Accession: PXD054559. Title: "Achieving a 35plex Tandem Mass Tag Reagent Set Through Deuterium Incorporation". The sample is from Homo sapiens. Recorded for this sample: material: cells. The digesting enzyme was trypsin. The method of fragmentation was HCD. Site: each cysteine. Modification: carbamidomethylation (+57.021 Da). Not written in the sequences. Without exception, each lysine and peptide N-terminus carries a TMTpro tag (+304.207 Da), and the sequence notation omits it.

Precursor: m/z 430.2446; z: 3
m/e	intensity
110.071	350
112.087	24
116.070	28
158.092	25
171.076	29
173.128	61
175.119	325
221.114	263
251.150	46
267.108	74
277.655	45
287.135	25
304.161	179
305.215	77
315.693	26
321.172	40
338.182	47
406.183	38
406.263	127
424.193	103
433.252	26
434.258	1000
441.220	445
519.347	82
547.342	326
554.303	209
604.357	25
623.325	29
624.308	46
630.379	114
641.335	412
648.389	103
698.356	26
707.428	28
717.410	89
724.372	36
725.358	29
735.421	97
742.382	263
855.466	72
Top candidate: EITSLHER [99%]
Chemical formula: C49[13C]7H94N14[15N]2O18 | Monoisotopic mass: 1287.7108 Da | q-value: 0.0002 | Source protein: Nucleoprotein TPR (TPR, P12270) | Residues: 738-745 | Protein's organism: Homo sapiens | Order taken from the database: none
Peak assignments:
m/z 110.071: imm H
m/z 112.087: imm R-NH3
m/z 158.092: y1-NH3
m/z 175.119: y1
m/z 221.114: y3++
m/z 251.150: internal LH
m/z 267.108: internal HE
m/z 277.655: y4++
m/z 287.135: y2-NH3
m/z 304.161: y2
m/z 305.215: intact tag
m/z 321.172: y5++
m/z 338.182: internal SLH
m/z 406.263: a1
m/z 424.193: y3-NH3
m/z 434.258: b1
m/z 441.220: y3
m/z 519.347: a2
m/z 547.342: b2
m/z 554.303: y4
m/z 623.325: y5-H2O
m/z 624.308: y5-NH3
m/z 630.379: b3-H2O
m/z 641.335: y5
m/z 648.389: b3
m/z 707.428: a4
m/z 717.410: b4-H2O
m/z 724.372: y6-H2O
m/z 725.358: y6-NH3
m/z 735.421: b4
m/z 742.382: y6
m/z 855.466: y7